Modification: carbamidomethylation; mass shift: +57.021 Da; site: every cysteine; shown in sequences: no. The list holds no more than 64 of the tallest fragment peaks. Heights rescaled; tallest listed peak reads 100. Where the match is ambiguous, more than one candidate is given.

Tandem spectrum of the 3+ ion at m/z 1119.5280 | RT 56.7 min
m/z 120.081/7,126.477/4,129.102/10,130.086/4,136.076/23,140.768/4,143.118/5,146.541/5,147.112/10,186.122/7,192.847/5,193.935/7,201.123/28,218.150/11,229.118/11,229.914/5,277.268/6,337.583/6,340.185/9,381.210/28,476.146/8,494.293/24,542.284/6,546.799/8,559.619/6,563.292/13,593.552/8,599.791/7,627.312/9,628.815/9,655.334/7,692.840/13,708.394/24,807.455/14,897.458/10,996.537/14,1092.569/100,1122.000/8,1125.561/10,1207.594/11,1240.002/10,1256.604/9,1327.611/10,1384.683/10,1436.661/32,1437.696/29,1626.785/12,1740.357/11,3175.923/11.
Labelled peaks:
| m/z | ion |
|---|---|
| 147.112 | y1 |
| 218.150 | y2 |
| 381.210 | y3 |
| 494.293 | y4 |
| 708.394 | y6 |
| 807.455 | y7 |
| 1092.569 | y10 |
| 546.799 | y10 2+ |
| 1207.594 | y11 |
| 1436.661 | y13 |
| 229.118 | b2 |
| 655.334 | b7 |
| 897.458 | b9 |
| 996.537 | b10 |
| 1125.561 | b11 |
| 563.292 | b11 2+ |
| 1256.604 | b12 |
| 628.815 | b12 2+ |
| 1384.683 | b14 |
| 692.840 | b14 2+ |
| 1626.785 | b16 |
| 129.102 | y1-H2O |
| 130.086 | y1-NH3 |
| 201.123 | a2 |
| 186.122 | int GK |
| 340.185 | int PLE |
| 136.076 | imm. Y |
First choice: DISGGKPLEVEMAGIEYMNDDPGMVDVLYAK
Confidence in the match: 99%
Modifications: none | Chemical formula: C146H230N34O50S3 | Error: -1.2 ppm | Intensity explained: 73% | Protein match: Activating signal cointegrator 1 complex subunit 1 (ASCC1, Q8N9N2) | Position in protein: 238-268 | Species: Homo sapiens | Measured neutral mass: 3355.562 Da | Order taken from the database: D1-I2, S3-P7, L8-E9, A13-G14, I15-E16, Y17-M18, N19-D20, P22-M24, D26-V27

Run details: Sampled organism(s): Homo sapiens. Fragmented by HCD.